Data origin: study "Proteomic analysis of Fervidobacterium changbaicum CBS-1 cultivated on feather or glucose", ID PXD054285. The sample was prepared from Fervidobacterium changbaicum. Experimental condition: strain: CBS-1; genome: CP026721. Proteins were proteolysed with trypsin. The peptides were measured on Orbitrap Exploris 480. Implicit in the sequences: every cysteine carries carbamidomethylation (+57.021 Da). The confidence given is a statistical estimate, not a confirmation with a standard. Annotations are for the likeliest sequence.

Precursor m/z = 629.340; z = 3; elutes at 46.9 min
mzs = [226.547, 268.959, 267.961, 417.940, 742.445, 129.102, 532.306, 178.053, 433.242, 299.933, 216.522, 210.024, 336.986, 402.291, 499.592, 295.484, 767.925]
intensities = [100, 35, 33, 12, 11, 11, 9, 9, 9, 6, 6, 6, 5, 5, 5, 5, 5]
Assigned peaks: [(742.445, "y(7)"), (129.102, "y(1)-H2O"), (532.306, "y(5)"), (433.242, "y(4)")]
Shortlist:
* KVPM(+15.99)VSPSSTNPLVTQGK: 0.60
* something unlisted: 0.40
Observed mass: 1884.998 Da